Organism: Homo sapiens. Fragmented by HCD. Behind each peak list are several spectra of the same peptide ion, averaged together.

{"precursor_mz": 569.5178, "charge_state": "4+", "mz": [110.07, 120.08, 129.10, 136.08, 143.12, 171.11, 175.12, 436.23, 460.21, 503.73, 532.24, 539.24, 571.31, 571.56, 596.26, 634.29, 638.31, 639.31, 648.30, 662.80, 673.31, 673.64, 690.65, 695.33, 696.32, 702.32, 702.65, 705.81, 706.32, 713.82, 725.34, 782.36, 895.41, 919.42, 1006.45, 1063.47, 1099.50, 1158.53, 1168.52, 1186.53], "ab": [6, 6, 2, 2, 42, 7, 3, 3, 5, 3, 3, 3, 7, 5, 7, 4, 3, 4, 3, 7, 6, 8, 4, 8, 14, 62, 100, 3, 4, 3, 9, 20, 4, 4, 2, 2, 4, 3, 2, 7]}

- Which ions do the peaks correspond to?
    175.12 y1
  436.23 y4
  596.26 y5
  695.33 y6
  782.36 y7
  919.42 y8
  460.21 y8²⁺
  1006.45 y9
  503.73 y9²⁺
  1063.47 y10
  532.24 y10²⁺
  634.29 y12²⁺
  662.80 y13²⁺
  110.07 immonium H
  120.08 immonium F
  136.08 immonium Y

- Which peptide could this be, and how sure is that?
  1. ISC(cam)YRGLTGGFGSHSVC(cam)GGFR: confident, 99%

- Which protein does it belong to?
  Keratin, type II cuticular Hb3 (KRT83, P78385), residues 40 to 60; number of other genes with the same peptide: 2.

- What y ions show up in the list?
  y1, y4, y5, y6, y7, y8, y9, y10, y12 and y13.